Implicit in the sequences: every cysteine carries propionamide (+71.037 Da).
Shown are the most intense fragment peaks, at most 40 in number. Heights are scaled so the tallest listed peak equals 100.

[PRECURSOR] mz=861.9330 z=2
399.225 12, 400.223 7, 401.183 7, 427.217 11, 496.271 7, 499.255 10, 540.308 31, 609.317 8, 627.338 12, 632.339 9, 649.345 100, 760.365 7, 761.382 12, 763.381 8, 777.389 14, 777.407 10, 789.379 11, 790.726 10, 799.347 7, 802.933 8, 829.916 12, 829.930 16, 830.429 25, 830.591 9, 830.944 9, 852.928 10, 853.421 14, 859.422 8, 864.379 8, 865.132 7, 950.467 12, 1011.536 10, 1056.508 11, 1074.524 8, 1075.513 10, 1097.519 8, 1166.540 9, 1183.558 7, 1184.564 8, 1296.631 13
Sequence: PTEVLSM(+15.99)TAQPGPGHGK (high)
Modified residues: oxidation on M7; Formula: C73H119N21O25S; Monoisotopic mass: 1721.8407 Da; Error: +6.3 ppm; Matched intensity: 61%; Cleavages seen: 6 of 16; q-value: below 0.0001; Organism: Homo sapiens; Cleavage: one end was not made by the enzyme; Order taken from the database: P1-V4, M7-A9, P11-H15, G16-K17
Assignments: 399.225 a4; 427.217 b4; 540.308 b5; 609.317 b6-H2O; 627.338 b6; 649.345 y7; 760.365 b15^2; 777.407 y8; 829.930 p-CH4SO^2; 830.429 p-CH4SO^2 M+1; 852.928 p-H2O^2; 853.421 p-NH3^2; 1056.508 b10-H2O; 1074.524 b10; 1166.540 y12-NH3; 1183.558 y12; 1184.564 y12 M+1; 1296.631 y13

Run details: Sampled organism(s): Homo sapiens. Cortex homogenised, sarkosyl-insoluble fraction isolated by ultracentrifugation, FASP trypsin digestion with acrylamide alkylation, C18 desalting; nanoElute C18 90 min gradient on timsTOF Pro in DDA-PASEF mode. Conditions of this sample: material: cerebral cortex; clinical group: chronic traumatic encephalopathy; extract: sarkosyl-insoluble fraction. Digested with trypsin. The instrument in this experiment was timsTOF Pro.